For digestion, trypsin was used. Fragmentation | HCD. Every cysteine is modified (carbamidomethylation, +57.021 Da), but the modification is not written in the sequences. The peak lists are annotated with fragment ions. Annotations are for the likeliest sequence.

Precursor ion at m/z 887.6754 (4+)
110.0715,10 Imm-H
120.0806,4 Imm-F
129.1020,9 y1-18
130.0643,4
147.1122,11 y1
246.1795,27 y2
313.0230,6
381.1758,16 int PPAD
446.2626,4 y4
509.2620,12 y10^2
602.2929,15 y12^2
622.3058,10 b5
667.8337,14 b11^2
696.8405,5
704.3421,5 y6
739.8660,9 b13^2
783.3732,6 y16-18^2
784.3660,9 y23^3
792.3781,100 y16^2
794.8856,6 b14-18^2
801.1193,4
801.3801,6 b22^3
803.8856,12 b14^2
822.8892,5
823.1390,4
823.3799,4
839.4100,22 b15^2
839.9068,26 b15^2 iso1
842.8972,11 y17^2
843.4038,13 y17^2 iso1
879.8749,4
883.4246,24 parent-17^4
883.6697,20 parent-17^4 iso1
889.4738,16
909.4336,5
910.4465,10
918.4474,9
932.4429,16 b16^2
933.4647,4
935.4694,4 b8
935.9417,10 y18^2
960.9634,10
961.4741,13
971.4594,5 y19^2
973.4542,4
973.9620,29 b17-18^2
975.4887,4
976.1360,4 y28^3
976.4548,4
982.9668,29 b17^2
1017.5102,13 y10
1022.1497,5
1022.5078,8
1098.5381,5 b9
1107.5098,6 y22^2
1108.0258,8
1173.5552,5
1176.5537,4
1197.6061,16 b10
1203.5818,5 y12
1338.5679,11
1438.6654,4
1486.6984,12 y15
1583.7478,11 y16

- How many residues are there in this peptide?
  A total of 33 residues.

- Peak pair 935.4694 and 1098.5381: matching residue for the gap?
  They sit 163.0687 apart, and that matches tyrosine (Y) (residue mass 163.0633).

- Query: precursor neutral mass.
  3546.672 Da, from (m/z − 1.00728) × 4.

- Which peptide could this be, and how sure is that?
  FLSHHLAEYVHGSQAWTPPADGEGAGKEEAEVK [99%]